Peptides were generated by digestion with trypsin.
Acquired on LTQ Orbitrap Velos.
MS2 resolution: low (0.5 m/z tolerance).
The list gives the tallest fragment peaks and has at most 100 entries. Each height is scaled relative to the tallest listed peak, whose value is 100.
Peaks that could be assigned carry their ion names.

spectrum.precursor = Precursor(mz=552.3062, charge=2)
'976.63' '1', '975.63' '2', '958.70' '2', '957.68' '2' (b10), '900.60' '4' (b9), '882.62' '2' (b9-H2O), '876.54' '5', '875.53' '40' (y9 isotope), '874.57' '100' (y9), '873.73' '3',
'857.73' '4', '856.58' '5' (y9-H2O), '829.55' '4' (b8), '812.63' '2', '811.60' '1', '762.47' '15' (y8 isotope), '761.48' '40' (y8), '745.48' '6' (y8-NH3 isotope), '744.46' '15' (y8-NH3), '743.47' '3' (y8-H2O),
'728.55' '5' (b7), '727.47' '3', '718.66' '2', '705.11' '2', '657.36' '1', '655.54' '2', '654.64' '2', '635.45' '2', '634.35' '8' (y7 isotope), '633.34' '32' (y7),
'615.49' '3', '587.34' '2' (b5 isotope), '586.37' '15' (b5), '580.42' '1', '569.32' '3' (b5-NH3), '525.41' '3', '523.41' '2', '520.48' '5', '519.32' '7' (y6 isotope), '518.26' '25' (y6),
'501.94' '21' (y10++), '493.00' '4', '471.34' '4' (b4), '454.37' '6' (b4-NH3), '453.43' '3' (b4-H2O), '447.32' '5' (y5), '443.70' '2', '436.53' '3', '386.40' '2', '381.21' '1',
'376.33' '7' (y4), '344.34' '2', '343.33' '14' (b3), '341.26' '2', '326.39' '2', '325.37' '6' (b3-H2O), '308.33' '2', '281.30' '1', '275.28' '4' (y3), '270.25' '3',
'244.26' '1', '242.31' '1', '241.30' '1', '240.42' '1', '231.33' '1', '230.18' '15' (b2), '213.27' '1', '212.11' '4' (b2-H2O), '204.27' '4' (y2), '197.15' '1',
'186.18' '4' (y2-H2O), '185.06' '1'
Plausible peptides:
  TKLQDAATAGK: 99%
Molecular formula: C46H82N14O17
Calculated mass: 1102.5982 Da
Error: -0.4 ppm
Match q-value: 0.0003
Measured neutral mass: 1102.598 Da
Order not fixed by the main ion series: none